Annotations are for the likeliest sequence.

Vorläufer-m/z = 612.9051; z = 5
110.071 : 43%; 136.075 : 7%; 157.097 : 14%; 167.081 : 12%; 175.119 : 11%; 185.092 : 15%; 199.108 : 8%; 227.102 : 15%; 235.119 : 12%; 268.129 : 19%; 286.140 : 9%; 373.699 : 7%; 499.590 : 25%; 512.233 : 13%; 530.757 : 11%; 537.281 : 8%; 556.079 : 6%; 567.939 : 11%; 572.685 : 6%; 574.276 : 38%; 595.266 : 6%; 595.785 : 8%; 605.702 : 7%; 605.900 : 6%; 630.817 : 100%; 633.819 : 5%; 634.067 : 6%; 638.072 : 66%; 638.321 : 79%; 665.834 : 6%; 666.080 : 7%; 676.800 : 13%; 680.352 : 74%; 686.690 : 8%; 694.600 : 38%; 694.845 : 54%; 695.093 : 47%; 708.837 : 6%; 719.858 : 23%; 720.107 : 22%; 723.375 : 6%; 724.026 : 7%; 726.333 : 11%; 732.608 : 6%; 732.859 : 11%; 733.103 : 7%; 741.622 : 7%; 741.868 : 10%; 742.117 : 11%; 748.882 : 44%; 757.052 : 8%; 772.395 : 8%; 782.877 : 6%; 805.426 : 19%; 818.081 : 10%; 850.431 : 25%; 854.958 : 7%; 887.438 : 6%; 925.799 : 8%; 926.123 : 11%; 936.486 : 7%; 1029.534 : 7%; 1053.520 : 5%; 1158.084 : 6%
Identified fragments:
  110.07 imm H
  136.08 imm Y
  157.10 a2
  167.08 b2-H2O
  175.12 y1
  185.09 b2
  199.11 int. TP
  227.10 int. PE
  235.12 int. PH
  268.13 b3-H2O
  286.14 b3
  373.70 y6^2
  499.59 y13^3
  512.23 b5
  530.76 y9^2
  537.28 y14^3
  567.94 b14^3
  574.28 y10^2
  595.27 b10^2
  630.82 y11^2
  676.80 b11^2
  680.35 y12^2
  686.69 y17^3
  726.33 b12^2
  748.88 y13^2
  772.40 y19^3
  782.88 b13^2
  805.43 y14^2
  818.08 y20^3
  850.43 y21^3
  854.96 y15^2
  925.80 y23^3
  936.49 y16^2
  1029.53 y17^2
  1158.08 y19^2
Interpretation: PSTPEPHEQWYVLHVLSGQENSVRDR [near certain, 99%]
Chemical formula: C134H202N40O43
Monoisotopic mass: 3059.4849 Da
Mass error: +1.4 ppm
Matched intensity: 57%
Protein match: Transcription termination/antitermination protein NusG (nusG, B2UQY7)
Location: 2-27
Observed mass: 3059.489 Da
Residues the ladder does not order: P1-S2, P4-E5, E8-Q9, G18-E20, N21-D25

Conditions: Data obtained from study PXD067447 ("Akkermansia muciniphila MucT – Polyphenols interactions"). The sample derives from Akkermansia muciniphila ATCC BAA-835. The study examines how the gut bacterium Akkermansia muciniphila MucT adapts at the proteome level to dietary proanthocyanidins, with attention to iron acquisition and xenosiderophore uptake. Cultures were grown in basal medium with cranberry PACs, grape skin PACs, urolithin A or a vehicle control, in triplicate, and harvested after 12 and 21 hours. Experimental condition: strain: MucT (ATCC BAA-835); material: cells; medium: basal medium; treatment: vehicle control; time: 21 h. Proteins were digested with trypsin. Precursors were fragmented using HCD; instrument: Orbitrap Exploris 480.